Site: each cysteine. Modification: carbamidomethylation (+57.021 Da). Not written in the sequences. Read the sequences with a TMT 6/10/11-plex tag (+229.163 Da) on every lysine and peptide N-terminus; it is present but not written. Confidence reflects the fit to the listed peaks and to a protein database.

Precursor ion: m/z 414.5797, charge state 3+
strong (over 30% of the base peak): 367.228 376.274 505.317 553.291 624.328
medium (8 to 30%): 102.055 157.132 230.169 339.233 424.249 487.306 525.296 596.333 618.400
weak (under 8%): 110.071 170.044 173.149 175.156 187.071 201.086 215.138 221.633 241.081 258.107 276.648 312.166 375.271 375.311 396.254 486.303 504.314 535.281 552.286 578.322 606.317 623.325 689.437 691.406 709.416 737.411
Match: HGEAIEK, 99%
Elemental formula: C49[13C]8H94N12[15N]2O16
Monoisotopic mass: 1240.7181 Da
Bonds covered: 6 of 6
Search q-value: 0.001
Neutral mass: 1240.717 Da
Labelled peaks:
* 102.06 = Imm-E
* 110.07 = Imm-H
* 187.07 = GE internal
* 201.09 = EA internal
* 230.17 = whole tag
* 258.11 = GEA internal
* 339.23 = a1
* 367.23 = b1
* 376.27 = y1
* 396.25 = a2
* 424.25 = b2
* 487.31 = y2-H2O
* 505.32 = y2
* 525.30 = a3
* 535.28 = b3-H2O
* 553.29 = b3
* 596.33 = a4
* 606.32 = b4-H2O
* 618.40 = y3
* 624.33 = b4
* 689.44 = y4
* 709.42 = a5
* 737.41 = b5

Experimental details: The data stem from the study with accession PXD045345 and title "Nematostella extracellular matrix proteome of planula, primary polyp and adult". Organism: Nematostella vectensis. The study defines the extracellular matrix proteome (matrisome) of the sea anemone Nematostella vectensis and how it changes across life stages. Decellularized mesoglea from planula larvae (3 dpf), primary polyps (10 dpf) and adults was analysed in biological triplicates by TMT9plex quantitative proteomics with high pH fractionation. The sample: material: decellularized mesoglea (extracellular matrix). The enzyme used for digestion was trypsin. Run on Q Exactive.